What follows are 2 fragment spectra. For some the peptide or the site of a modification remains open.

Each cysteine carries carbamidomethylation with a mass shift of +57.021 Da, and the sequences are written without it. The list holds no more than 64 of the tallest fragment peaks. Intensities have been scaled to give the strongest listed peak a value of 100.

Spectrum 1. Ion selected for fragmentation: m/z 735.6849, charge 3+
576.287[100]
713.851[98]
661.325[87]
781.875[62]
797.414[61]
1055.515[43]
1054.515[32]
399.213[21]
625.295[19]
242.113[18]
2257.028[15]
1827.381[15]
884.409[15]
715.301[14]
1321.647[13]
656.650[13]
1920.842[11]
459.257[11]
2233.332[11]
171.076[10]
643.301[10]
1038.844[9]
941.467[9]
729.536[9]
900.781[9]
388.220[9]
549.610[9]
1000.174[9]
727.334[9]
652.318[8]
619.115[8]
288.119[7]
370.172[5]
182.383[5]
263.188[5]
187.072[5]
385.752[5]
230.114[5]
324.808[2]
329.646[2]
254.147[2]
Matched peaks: 459.26 is y(5) | 797.41 is y(9) | 399.21 is y(9)²⁺ | 941.47 is y(11) +GS | 1054.52 is y(12) +P[+15.9949] | 576.29 is y(13)²⁺ +P | 1321.65 is y(15) +P[+15.9949]G | 661.33 is y(15)²⁺ | 781.88 is y(18)²⁺ +P[+15.9949]GA | 187.07 is b(2) +GE | 288.12 is b(3) +T | 643.30 is b(8) | 884.41 is b(11) +P[+15.9949]GA | 652.32 is y(15)-H2O²⁺ | 625.30 is b(8)-H2O | 171.08 is int. P[+15.9949]G | 230.11 is int. TGA | 242.11 is int. GAP[+15.9949]
What it could be:
- GETGAVGAP[+15.9949]GAP[+15.9949]GPP[+15.9949]GSP[+15.9949]GPAGPTGK: outside chance, 35%
Observed mass: 2204.033 Da

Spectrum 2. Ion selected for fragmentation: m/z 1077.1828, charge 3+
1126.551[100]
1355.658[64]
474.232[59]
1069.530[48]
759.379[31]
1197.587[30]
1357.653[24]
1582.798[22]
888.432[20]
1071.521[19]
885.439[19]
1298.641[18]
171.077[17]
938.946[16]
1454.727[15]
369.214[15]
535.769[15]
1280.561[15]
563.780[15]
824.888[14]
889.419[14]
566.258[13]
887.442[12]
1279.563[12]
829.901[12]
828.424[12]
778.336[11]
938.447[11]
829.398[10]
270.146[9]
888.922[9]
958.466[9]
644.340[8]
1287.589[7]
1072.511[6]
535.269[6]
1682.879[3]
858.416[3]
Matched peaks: 474.23 is y(4) | 644.34 is y(6) +GL | 828.42 is y(8) +PS | 885.44 is y(9) +G | 1069.53 is y(11) +PS | 535.27 is y(11)²⁺ | 1126.55 is y(12) +G | 563.78 is y(12)²⁺ | 1197.59 is y(13) +A | 1298.64 is y(14) +T | 1355.66 is y(15) +G | 1454.73 is y(16) +V | 1582.80 is y(18) +GA | 171.08 is b(2) +GP[+15.9949] | 1279.56 is b(14) | 1072.51 is b(25)-NH3²⁺ | 1071.52 is parent-NH3³⁺ | 270.15 is int. P[+15.9949]GV | 369.21 is int. P[+15.9949]GVV | 1280.56 is b(14) isotope
What it could be:
- GP[+15.9949]SGPP[+15.9949]GPDGNKGEP[+15.9949]GVVGAVGTAGPSGPSGLP[+15.9949]GER: outside chance, 15%
- GPSGPP[+15.9949]GP[+15.9949]DGNKGEP[+15.9949]GVVGAVGTAGPSGPSGLP[+15.9949]GER: outside chance, 15%
- GP[+15.9949]SGPPGP[+15.9949]DGNKGEP[+15.9949]GVVGAVGTAGPSGPSGLP[+15.9949]GER: outside chance, 5%
The fragments leave the site open.
Observed mass: 3228.527 Da

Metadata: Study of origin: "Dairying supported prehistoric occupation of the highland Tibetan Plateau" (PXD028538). Sample from Homo sapiens. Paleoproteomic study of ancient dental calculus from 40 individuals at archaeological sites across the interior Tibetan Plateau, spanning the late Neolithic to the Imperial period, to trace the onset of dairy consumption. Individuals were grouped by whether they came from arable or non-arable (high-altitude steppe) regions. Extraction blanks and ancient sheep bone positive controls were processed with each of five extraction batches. Sample details: extract: SP3 protein extraction, tryptic peptides. Proteins were digested with trypsin. The instrument in this experiment was Q Exactive.